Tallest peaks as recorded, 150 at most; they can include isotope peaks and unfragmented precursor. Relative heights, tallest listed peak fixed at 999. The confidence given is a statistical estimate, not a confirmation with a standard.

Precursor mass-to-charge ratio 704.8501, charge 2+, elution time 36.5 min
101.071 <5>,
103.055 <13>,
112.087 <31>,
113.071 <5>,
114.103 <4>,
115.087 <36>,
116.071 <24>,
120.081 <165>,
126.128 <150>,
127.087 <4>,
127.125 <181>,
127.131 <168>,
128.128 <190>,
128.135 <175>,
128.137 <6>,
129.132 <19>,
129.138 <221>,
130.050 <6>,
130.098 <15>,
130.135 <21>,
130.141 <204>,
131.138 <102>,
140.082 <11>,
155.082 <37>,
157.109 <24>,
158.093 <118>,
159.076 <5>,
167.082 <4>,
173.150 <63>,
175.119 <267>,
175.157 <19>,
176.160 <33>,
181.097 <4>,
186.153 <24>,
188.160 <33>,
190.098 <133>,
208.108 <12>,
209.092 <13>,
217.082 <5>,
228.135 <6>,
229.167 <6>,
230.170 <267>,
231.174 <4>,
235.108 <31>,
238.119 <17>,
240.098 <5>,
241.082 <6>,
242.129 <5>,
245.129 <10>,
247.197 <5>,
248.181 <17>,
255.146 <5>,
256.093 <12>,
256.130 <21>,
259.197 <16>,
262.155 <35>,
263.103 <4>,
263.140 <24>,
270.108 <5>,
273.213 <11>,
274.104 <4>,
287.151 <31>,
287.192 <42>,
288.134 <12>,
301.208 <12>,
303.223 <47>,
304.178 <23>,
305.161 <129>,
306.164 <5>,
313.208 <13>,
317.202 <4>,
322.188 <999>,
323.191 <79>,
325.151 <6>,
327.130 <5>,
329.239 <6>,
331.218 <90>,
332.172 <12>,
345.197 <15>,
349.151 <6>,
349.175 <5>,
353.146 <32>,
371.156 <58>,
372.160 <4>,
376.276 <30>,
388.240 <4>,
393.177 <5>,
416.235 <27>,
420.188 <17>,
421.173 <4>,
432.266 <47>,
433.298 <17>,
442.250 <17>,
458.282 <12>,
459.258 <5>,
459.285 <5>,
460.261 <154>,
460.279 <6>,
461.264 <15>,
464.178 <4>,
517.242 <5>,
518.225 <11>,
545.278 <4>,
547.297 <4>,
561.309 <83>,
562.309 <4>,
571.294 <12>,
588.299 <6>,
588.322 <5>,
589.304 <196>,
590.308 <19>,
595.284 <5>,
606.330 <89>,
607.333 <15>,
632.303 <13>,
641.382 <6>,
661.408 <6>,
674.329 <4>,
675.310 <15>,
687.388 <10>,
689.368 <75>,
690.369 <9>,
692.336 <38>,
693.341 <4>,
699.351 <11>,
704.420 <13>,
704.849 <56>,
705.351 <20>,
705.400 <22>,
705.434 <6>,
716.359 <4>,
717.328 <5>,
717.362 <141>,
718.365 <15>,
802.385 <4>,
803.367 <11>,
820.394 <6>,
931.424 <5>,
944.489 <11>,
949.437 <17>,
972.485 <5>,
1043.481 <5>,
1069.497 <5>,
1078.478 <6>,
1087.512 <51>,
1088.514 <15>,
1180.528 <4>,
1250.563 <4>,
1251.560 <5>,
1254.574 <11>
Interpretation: (+229.16)-TEEQPGTDFR
Posterior probability: 99%
Mass error: +1.7 ppm
Share of listed intensity explained: 81%
Backbone bonds with an ion: 8 of 9
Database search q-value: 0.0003
Stretches of unproven order: G6-T7
Interpreted peaks: y2 = 322.188, y1 = 175.119, cleaved tag = 230.170, reporter ion = 129.138, reporter ion = 130.141, b3 = 589.304, reporter ion = 128.128, reporter ion = 127.125, reporter ion = 128.135, reporter ion = 127.131, immonium F = 120.081, b2 = 460.261, reporter ion = 126.128, b4 = 717.362, y2-NH3 = 305.161, y1-NH3 = 158.093, reporter ion = 131.138, b1 = 331.218, a3 = 561.309, y2 iso1 = 323.191, a4 = 689.368, internal PGTD = 371.156, prec 2+ = 704.849, b8 = 1087.512, a2 = 432.266, a1 = 303.223, y6 = 692.336, internal PG = 155.082, internal DF-CO = 235.108, immonium R-NH3 = 112.087, y1-H2O = 157.109, y2-H2O = 304.178, internal PGT = 256.130, reporter ion = 130.135, prec 2+ iso1 = 705.351, b3 iso1 = 590.308, reporter ion = 129.132, b2-H2O = 442.250, internal PGT-H2O = 238.119, y8 = 949.437, y3-NH3 = 420.188, b2 iso1 = 461.264, b4 iso1 = 718.365, b8 iso1 = 1088.514, y6-NH3 = 675.310, internal GTD-H2O = 256.093, b3-H2O = 571.294, b4-H2O = 699.351, a7 = 944.489, y7-NH3 = 803.367, internal PGTDF = 518.225, a4 iso1 = 690.369, y7 = 820.394, reporter ion = 128.137, y9 = 1078.478, y2-NH3 iso1 = 306.164, b7 = 972.485, y8-H2O = 931.424, y5 = 595.284, immonium Q = 101.071, internal TD = 217.082, b8-H2O = 1069.497, internal GT = 159.076, internal PGTD iso1 = 372.160, internal DF = 263.103, cleaved tag iso1 = 231.174, y6 iso1 = 693.341, internal GTD = 274.104, y6-H2O = 674.329, a3 iso1 = 562.309, internal PG-CO = 127.087, y7-H2O = 802.385, internal GTDF = 421.173

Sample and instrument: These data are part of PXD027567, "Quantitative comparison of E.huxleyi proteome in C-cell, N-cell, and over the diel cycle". Organism(s): Emiliania huxleyi. The protein sample was treated with trypsin for digestion. Instrument and fragmentation method: Q Exactive HF, HCD.